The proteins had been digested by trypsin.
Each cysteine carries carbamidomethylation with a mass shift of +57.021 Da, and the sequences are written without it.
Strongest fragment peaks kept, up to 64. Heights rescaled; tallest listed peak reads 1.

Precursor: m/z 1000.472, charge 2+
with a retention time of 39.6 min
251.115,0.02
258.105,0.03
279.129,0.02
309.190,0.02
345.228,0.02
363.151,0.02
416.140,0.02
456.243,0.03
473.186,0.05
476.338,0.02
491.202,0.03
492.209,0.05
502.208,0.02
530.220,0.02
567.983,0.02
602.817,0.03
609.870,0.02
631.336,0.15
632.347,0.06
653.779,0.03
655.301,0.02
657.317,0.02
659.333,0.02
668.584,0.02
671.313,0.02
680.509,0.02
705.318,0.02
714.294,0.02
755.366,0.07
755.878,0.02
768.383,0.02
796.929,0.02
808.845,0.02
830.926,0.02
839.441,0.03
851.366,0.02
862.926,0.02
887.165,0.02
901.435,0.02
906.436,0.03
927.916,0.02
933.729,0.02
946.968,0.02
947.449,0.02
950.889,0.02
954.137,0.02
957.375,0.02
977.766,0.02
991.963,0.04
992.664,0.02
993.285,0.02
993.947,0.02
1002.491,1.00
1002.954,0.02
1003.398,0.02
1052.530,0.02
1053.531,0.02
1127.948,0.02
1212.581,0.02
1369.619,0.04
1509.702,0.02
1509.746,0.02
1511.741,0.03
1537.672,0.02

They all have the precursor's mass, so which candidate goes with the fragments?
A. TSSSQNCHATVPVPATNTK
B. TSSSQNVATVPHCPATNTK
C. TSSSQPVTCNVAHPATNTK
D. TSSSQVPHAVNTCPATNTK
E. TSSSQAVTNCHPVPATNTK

TSSSQPVTCNVAHPATNTK, listed as C. In terms of matched b and y ions, the counts are 8 for A, 8 for B, 12 for C, 9 for D and 8 for E.

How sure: secure
Interpreted peaks: 258.105 b3-H2O | 363.151 b4 | 491.202 b5 | 631.336 y6 | 657.317 y12(2+) | 755.366 y14(2+) | 839.441 y8 | 862.926 y16(2+) | 906.436 y17(2+) | 991.963 precursor-NH3(2+) | 1052.530 y10 | 1053.531 y10 isotope | 1212.581 y11 | 1369.619 b13 | 1509.746 y14